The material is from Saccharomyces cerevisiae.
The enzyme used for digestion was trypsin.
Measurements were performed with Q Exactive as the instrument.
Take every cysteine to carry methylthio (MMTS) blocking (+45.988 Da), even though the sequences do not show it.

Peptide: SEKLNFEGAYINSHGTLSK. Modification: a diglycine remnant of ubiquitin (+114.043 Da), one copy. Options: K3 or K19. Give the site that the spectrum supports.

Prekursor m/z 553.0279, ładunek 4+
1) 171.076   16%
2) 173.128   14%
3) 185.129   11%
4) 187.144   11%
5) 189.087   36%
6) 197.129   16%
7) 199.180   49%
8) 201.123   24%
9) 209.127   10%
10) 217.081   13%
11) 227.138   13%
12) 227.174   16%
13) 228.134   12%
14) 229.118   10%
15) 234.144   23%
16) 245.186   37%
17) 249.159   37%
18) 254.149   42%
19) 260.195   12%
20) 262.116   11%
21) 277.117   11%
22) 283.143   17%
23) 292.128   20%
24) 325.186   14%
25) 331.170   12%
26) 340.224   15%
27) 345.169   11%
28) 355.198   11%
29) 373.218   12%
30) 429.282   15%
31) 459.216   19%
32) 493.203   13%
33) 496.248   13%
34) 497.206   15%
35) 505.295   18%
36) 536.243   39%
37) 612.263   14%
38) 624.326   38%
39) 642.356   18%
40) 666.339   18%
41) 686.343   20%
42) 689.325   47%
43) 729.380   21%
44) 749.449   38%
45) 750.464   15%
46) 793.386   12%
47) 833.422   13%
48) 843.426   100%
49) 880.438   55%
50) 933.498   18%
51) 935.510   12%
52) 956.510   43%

Placement on K3 fits y2+ at 234.144, y12++ at 624.326 and y9+ at 956.510; placement on K19 does not. The site of modification is K3; the peptide is SEK[GG]LNFEGAYINSHGTLSK.

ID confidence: 0.90
Peaks accounted for: 189.087 a2+, 217.081 b2+, 234.144 y2+, 292.128 internal-GAY, 459.216 b3+, 505.295 y5+, 624.326 y12++, 642.356 y6+, 686.343 b5+, 729.380 y7+, 843.426 y8+, 956.510 y9+